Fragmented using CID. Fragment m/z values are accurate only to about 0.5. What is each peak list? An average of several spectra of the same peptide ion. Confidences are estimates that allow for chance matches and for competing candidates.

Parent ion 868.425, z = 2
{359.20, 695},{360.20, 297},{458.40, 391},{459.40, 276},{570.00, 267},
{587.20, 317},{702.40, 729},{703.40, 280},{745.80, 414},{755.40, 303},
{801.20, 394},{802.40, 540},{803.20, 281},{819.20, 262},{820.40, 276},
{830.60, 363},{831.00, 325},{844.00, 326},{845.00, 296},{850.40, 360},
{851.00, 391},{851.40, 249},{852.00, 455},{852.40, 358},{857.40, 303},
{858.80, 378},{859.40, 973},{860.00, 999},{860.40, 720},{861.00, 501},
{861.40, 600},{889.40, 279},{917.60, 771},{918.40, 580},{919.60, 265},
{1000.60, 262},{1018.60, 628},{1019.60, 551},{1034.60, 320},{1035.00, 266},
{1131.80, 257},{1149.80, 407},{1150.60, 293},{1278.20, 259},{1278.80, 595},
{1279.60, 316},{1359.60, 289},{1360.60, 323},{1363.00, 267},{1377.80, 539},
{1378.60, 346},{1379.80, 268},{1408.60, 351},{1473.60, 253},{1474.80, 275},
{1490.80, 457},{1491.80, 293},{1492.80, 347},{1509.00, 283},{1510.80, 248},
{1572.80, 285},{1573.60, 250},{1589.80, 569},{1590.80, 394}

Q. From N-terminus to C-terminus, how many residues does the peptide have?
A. 15 residues in total.

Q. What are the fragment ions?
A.
859.40  p-H2O^2
917.60  y8
702.40  y6
359.20  y3
1018.60  y9
1278.80  y11
918.40  y8+i
1589.80  b14
1377.80  b12
1490.80  b13
1149.80  y10
1590.80  b14+i
458.40  b4 or y4
830.60  y7
1034.60  b9
587.20  b5
1491.80  b13+i
1359.60  b12-H2O
1572.80  b14-NH3
1509.00  y13
703.40  y6+i
889.40  b8-NH3
1000.60  y9-H2O
1131.80  y10-H2O or b10-H2O

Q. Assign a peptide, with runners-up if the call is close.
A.
* NLTEEMTSQDEVIVK | very strong

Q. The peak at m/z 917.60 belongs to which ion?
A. The signal at m/z 917.60 is annotated y8: the last 8 residues (SQDEVIVK), charge 1+.

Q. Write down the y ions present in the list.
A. y3, y6, y7, y8, y9, y10, y11 and y13.

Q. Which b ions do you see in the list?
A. b5, b9, b12, b13 and b14.